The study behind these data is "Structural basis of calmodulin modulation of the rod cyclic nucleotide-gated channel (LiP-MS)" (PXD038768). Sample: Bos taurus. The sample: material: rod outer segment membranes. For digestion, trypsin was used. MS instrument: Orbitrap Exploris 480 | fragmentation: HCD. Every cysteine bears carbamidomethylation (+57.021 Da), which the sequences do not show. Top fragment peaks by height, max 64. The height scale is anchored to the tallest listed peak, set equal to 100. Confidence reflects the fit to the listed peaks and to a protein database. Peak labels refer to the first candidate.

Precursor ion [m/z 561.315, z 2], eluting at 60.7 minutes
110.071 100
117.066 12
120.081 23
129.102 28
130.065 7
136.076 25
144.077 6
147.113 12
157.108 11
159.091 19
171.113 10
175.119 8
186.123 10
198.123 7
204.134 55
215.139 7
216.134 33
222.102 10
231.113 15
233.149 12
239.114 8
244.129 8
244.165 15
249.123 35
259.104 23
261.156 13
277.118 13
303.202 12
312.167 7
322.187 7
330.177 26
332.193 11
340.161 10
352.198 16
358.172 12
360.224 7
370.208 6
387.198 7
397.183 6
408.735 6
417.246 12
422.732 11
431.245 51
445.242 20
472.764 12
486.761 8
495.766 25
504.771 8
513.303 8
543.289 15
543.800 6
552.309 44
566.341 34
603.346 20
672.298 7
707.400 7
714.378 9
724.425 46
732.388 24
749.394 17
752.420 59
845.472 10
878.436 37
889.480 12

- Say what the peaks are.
  y2 = 233.149, y3 = 370.208, b5 = 566.341, b6 = 752.420, b7 = 889.480, b7++ = 445.242, b8++ = 495.766, y2-H2O = 215.139, y3-H2O = 352.198, b8-H2O++ = 486.761, a6 = 724.425, prec-H2O++ = 552.309, Imm-H = 110.071, Imm-W = 159.091

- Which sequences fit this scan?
  1. RPIAQWHTL [95%]

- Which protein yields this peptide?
  Synaptotagmin-1 (SYT1, P48018), residues 400 to 408.

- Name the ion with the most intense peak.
  The m/z 110.071 peak is Imm-H, meaning the immonium ion of histidine.

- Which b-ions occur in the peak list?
  b5, b6, b7 and b8.

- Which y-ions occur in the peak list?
  y2 and y3.